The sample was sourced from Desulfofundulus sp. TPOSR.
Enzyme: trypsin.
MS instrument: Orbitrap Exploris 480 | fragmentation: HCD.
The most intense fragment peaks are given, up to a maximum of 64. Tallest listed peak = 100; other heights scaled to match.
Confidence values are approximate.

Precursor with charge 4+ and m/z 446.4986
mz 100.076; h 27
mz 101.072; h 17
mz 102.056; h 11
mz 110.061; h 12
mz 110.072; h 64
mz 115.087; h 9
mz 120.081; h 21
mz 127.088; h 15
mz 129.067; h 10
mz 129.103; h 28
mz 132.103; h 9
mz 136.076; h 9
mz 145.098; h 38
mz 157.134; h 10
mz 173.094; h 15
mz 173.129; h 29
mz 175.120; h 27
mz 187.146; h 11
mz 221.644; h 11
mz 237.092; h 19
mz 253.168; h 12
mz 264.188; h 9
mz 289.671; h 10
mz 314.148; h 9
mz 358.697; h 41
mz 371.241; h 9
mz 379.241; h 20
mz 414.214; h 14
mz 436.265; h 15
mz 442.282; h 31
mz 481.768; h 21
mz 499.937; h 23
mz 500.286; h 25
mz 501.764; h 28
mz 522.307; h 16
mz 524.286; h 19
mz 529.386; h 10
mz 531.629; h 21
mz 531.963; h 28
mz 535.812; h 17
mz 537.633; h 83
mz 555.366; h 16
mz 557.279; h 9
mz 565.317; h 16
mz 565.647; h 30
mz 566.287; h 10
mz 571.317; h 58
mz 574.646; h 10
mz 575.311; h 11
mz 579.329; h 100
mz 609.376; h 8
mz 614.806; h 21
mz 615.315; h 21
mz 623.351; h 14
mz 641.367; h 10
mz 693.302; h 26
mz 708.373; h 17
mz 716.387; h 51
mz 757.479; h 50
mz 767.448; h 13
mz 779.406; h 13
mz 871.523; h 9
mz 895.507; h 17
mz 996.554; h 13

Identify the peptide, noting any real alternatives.
ATIRIPEGTQHGTVFR (confidence 99%)

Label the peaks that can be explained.
101.072	Q immonium
102.056	E immonium
110.072	H immonium
120.081	F immonium
145.098	a2
173.094	b2
175.120	y1
221.644	b4^2
358.697	y6^2
371.241	internal TIR
414.214	y7-17^2
442.282	b4
499.937	y13^3
501.764	y9^2
522.307	y4
537.633	y14^3
555.366	b5
557.279	y10-18^2
566.287	y10^2
571.317	y15^3
579.329	y5
614.806	y11^2
716.387	y6

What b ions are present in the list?
b2, b4 and b5.